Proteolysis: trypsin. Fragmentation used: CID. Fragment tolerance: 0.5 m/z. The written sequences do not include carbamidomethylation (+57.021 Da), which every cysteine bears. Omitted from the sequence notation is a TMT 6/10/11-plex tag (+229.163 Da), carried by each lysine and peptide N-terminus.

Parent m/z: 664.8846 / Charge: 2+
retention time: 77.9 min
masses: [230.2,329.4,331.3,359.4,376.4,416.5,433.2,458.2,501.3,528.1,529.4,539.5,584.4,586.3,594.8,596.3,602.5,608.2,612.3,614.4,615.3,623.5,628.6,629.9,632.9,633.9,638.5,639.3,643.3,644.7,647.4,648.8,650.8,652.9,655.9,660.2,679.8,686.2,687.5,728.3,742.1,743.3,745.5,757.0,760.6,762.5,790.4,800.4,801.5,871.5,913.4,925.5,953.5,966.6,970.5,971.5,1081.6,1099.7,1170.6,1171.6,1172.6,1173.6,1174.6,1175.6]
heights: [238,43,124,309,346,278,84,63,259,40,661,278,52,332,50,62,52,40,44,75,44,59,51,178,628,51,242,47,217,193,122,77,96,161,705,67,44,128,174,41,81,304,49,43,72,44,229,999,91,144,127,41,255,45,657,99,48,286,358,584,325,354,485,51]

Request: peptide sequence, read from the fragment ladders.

Since the precursor at m/z 664.8846 has charge 2+, its neutral mass is 1327.755 Da.

The y series is read from the C-terminus and starts from water plus a proton (19.018):
y1 376.4: +357.4 = K(+229.16)
y2 539.5: +163.1 = Y
y3 686.2: +146.7 = F
y4 743.3: +57.1 = G
y5 800.4: +57.1 = G
y6 913.4: +113.0 = L/I
y7 970.5: +57.1 = G
Taking the last y ion from MH+ leaves 358.3 = E with the terminal +229.16

b ladder, starting at 1.007 for a proton, read from the N-terminus:
b1 359.4: +358.4 = E with the terminal +229.16
b2 416.5: +57.1 = G
b3 529.4: +112.9 = L/I
b4 586.3: +56.9 = G
b5 643.3: +57.0 = G
b6 790.4: +147.1 = F
b7 953.5: +163.1 = Y
How far from the last b ion to MH+ minus water? 357.3 = K(+229.16)

matched_peptide = EGIGGFYK; calculated_mass = 1327.754 Da. The ladders do not distinguish L from I.

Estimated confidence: 99%
Fragment ions:
- 376.4: y1+
- 539.5: y2+
- 686.2: y3+
- 743.3: y4+
- 800.4: y5+
- 913.4: y6+
- 970.5: y7+
- 359.4: b1+
- 416.5: b2+
- 529.4: b3+
- 586.3: b4+
- 643.3: b5+
- 790.4: b6+
- 953.5: b7+
- 331.3: a1+
- 501.3: a3+
- 762.5: a6+
- 925.5: a7+
- 655.9: precursor-H2O++
- 801.5: y5+ M+1
- 971.5: y7+ M+1